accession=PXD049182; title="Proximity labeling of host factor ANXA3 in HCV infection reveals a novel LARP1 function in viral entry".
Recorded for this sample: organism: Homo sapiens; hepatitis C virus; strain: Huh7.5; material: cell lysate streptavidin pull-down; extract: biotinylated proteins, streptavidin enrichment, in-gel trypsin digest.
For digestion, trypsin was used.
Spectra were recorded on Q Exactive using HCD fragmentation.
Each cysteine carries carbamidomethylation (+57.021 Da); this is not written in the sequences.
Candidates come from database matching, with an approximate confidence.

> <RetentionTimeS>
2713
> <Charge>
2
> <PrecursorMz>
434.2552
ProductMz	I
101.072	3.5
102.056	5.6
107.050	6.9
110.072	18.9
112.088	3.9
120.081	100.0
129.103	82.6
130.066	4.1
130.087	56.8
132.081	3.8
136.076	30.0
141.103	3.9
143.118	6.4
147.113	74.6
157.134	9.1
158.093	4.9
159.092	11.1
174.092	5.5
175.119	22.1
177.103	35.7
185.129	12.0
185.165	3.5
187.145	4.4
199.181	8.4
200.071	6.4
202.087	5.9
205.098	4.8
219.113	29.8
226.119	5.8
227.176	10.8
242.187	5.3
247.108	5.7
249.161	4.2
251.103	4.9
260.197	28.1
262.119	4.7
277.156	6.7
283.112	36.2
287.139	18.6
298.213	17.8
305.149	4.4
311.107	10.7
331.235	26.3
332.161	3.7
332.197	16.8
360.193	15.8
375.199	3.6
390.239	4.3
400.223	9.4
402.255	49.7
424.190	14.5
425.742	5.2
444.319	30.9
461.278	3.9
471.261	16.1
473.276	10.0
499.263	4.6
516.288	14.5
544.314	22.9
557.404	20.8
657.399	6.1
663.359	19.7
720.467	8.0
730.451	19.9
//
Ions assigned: 147.113 (y1 +K); 260.197 (y2 +L); 331.235 (y3 +A); 444.319 (y4 +L); 557.404 (y5 +L); 720.467 (y6 +Y); 311.107 (b2 +M[Oxidation]Y); 424.190 (b3 +L); 129.103 (y1-H2O); 130.087 (y1-NH3); 242.187 (y2-H2O); 247.108 (b2-CH4SO); 360.193 (b3-CH4SO); 473.276 (b4-CH4SO); 544.314 (b5-CH4SO); 657.399 (b6-CH4SO); 283.112 (a2); 402.255 (precursor-CH4SO 2+); 425.742 (precursor-NH3 2+); 298.213 (internal LLA); 390.239 (internal YLL); 461.278 (internal YLLA); 136.076 (immonium Y)
Proposed sequence: M[Oxidation]YLLALK
Match probability: 0.99
Other candidates: -
Mods: oxidation on M1
Chemical formula: C41H70N8O10S
Mass error: +2.6 ppm
Cleavages seen: 6 of 6
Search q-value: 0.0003
Neutral mass: 866.496 Da
Residues the ladder does not order: none